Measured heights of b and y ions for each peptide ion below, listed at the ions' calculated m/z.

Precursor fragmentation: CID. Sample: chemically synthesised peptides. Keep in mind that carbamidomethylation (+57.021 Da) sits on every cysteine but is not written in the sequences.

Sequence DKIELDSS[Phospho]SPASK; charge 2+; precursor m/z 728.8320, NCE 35
234.145 10 y2
244.129 30 b2
357.213 60 b3
402.235 70 y4
486.256 50 b4
489.267 70 y5
599.340 70 b5
656.265 30 y6
671.319 999 y12++
714.367 110 b6
743.297 20 y7
801.399 10 b7
858.324 50 y8
971.408 60 y9
1055.429 10 b9
1100.451 40 y10
1213.535 40 y11

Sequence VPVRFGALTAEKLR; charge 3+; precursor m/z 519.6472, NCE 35
175.119 29 y1
197.128 14 b2
208.653 14 y3++
288.203 71 y2
300.187 29 b5++
308.692 100 y5++
359.216 214 y6++
364.216 43 b7++
415.758 100 y7++
416.298 185 y3
420.758 14 b8++
452.298 43 b4
471.282 71 b9++
479.788 43 y9++
506.801 57 b10++
545.341 243 y4
553.322 29 y10++
571.322 43 b11++
599.366 14 b5
616.378 314 y5
631.372 57 y11++
635.369 43 b12++
656.388 29 b6
680.907 385 y12++
691.911 43 b13++
717.425 314 y6
727.425 200 b7
729.433 999 y13++
830.509 14 y7
840.509 143 b8
941.557 43 b9
1141.636 14 b11

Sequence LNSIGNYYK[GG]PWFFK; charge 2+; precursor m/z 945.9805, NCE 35
294.181 30 y2
315.166 20 b3
428.250 10 b4
441.250 80 y3
565.295 30 y7++
599.315 20 b6
627.329 30 y4
724.382 999 y5
725.859 410 b11++
732.359 60 y10++
762.378 30 b7
788.901 110 y11++
832.417 110 y12++
872.928 20 b13++
889.438 160 y13++
925.441 40 b8
966.520 190 y6
1129.583 290 y7
1167.579 350 b9
1292.646 130 y8
1406.689 70 y9
1450.711 30 b11
1463.711 250 y10
1576.795 20 y11
1597.780 40 b12
1663.827 10 y12
1744.848 20 b13

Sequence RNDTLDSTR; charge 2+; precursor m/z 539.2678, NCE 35
175.119 121 y1
244.117 45 b4++
271.151 30 b2
276.167 30 y2
346.682 45 y6++
363.199 939 y3
386.178 333 b3
404.196 15 y7++
452.212 30 b8++
461.217 106 y8++
478.226 45 y4
487.226 61 b4
591.310 45 y5
600.310 76 b5
692.357 363 y6
715.337 999 b6
802.369 76 b7
807.384 45 y7
903.417 106 b8
921.427 106 y8

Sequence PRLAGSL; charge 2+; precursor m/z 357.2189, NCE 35
132.102 360 y1
219.134 229 y2
219.645 16 b4++
248.156 16 b5++
254.161 164 b2
276.155 82 y3
291.672 213 b6++
347.193 131 y4
367.245 65 b3
438.282 311 b4
460.277 82 y5
495.304 311 b5
582.336 999 b6
616.378 33 y6

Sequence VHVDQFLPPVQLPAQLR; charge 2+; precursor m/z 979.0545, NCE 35
451.230 10 b4
579.289 20 b5
584.352 80 y5
697.436 40 y6
726.357 80 b6
811.457 60 y14++
825.494 50 y7
839.441 639 b7
929.520 20 y16++
936.494 30 b8
1021.615 40 y9
1118.668 999 y10
1132.615 40 b10
1231.752 110 y11
1260.674 30 b11
1373.758 80 b12
1378.821 40 y12
1506.879 30 y13
1621.906 30 y14
1720.974 20 y15
1782.990 10 b16

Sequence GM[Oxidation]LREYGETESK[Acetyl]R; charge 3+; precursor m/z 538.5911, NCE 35
175.119 60 y1
205.064 30 b2
281.153 30 y4++
318.148 30 b3
331.677 270 y5++
345.224 90 y2
383.681 60 b6++
396.198 30 y6++
412.192 50 b7++
424.709 60 y7++
432.257 509 y3
474.249 40 b4
476.713 330 b8++
506.241 120 y8++
527.237 999 b9++
561.299 360 y4
570.762 20 y9++
591.758 340 b10++
603.292 40 b5
635.274 80 b11++
648.813 100 y10++
662.347 280 y5
705.355 200 y11++
720.327 90 b12++
766.355 100 b6
791.389 30 y6
823.377 90 b7
848.411 30 y7
952.419 150 b8
1053.467 20 b9

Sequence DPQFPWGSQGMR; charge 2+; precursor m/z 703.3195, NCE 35
213.087 10 b2
341.146 120 b3
363.181 20 y3
459.716 130 y8++
488.214 330 b4
491.239 20 y4
533.250 40 y9++
578.271 30 y5
585.267 20 b5
597.280 60 y10++
635.293 70 y6
645.806 190 y11++
771.346 40 b6
821.372 50 y7
828.367 20 b7
915.400 30 b8
918.425 999 y8
1043.458 20 b9
1065.493 150 y9
1100.480 20 b10
1231.520 20 b11

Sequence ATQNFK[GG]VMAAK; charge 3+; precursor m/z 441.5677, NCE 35
145.097 60 y3++
147.113 50 y1
173.092 140 b2
210.617 20 y4++
218.150 70 y2
260.152 50 y5++
289.187 220 y3
301.151 20 b3
381.221 490 y6++
402.704 180 b6++
415.194 100 b4
420.228 719 y4
452.238 30 b7++
454.755 210 y7++
511.776 340 y8++
517.758 60 b8++
519.296 999 y5
553.277 30 b9++
562.262 300 b5
575.805 809 y9++
588.795 50 b10++
626.329 360 y10++
761.434 30 y6
804.400 40 b6
903.468 20 b7

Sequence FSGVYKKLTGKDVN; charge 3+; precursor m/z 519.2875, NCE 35
232.129 22 y2
235.108 198 b2
292.129 77 b3
317.164 11 y6++
373.706 44 y7++
391.198 55 b4
405.729 33 b7++
437.753 88 y8++
462.271 263 b8++
475.251 110 y4
501.801 187 y9++
532.273 165 y5
554.261 33 b5
583.332 285 y10++
605.353 55 b11++
633.320 450 y6
661.377 999 y12++
682.356 33 b6
704.893 560 y13++
712.401 362 b13++
746.404 110 y7
810.451 99 b7
874.499 44 y8
923.535 11 b8

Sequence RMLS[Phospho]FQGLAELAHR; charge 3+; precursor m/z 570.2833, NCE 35
175.119 90 y1
201.120 60 b3++
248.653 60 y4++
284.619 20 b4++
288.149 50 b2
312.178 240 y2
313.174 80 y5++
348.693 270 y6++
383.215 639 y3
401.233 440 b3
405.235 120 y7++
422.183 10 b6++
433.746 270 y8++
450.694 90 b7++
496.299 569 y4
497.775 190 y9++
507.236 170 b8++
542.754 370 b9++
607.275 150 b10++
625.342 799 y5
654.808 200 y11++
663.817 50 b11++
696.379 999 y6
699.336 80 b12++
711.350 40 y12++
715.300 40 b5
767.865 120 b13++
776.871 80 y13++
809.463 100 y7
843.358 110 b6
866.484 270 y8
900.380 340 b7
994.543 20 y9
1013.464 130 b8
1084.501 60 b9
1213.544 70 b10